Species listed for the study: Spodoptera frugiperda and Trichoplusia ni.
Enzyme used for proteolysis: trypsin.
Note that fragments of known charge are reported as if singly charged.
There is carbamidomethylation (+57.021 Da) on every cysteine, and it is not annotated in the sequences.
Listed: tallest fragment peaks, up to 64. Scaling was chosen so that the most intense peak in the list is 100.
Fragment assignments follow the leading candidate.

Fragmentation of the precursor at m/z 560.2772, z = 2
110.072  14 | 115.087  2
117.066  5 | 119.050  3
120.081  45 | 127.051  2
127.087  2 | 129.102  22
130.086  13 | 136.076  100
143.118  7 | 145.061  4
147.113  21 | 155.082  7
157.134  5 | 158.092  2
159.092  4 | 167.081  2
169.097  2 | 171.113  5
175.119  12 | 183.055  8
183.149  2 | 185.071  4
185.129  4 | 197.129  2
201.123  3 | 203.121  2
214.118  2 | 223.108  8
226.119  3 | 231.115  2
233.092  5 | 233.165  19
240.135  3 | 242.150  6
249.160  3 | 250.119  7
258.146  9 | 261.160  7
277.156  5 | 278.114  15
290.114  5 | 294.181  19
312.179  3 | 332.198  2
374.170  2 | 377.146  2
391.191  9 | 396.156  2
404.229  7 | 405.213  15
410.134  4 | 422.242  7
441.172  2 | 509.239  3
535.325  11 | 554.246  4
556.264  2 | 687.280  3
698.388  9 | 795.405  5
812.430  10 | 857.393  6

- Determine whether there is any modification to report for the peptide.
  No modifications to list.

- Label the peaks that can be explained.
  147.113 y1 +K | 294.181 y2 +F | 422.242 y3 +Q | 535.325 y4 +L | 698.388 y5 +Y | 812.430 y6 +N | 145.061 b2 +GS | 129.102 y1-H2O | 130.086 y1-NH3 | 277.156 y2-NH3 | 404.229 y3-H2O | 405.213 y3-NH3 | 795.405 y6-NH3 | 127.051 b2-H2O | 290.114 b3-H2O | 117.066 a2 | 242.150 internal-LQ | 250.119 internal-YN-CO | 278.114 internal-YN | 120.081 F immonium | 136.076 Y immonium

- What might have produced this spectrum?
  GSYNYLQFK (confident, 99%)

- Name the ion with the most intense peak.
  The signal at m/z 136.076 is annotated Y immonium: the immonium ion of tyrosine.